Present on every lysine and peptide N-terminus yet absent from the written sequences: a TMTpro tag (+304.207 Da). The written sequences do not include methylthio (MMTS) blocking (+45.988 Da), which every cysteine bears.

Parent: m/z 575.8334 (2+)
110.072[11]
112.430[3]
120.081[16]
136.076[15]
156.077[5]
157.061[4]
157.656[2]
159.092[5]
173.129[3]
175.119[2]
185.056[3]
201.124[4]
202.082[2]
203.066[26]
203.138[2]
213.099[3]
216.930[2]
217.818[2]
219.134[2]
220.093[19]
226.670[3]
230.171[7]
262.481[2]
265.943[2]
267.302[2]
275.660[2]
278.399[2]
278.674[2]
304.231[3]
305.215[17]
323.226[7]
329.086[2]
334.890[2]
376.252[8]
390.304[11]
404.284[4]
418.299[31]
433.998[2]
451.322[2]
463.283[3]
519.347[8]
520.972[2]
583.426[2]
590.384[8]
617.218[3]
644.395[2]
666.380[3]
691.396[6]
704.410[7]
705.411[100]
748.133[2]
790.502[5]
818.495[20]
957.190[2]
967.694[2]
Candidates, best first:
  ITADLLSN | secure
PTMs: only the fixed ones
Elemental formula: C44[13C]7H88N10[15N]2O17
Monoisotopic mass: 1149.6566 Da
Backbone bonds with an ion: 6 of 7
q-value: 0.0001
Taxon: Homo sapiens
Precursor neutral mass: 1149.652 Da
Specificity: one end was not made by the enzyme
Assignments:
int(LS-CO) 173.129
int(LS) 201.124
y2-H2O 202.082
y2-NH3 203.066
y2 220.093
intact tag 305.215
a1 390.304
b1 418.299
b2 519.347
b3 590.384
b4 705.411
a5 790.502
b5 818.495

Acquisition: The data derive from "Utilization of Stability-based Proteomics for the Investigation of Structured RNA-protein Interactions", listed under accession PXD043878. The sample derives from Homo sapiens. Sample details: strain: LNCaP; material: nuclear lysate. Digestion protease: trypsin. Spectra were acquired by HCD fragmentation; the instrument was Orbitrap Exploris 480.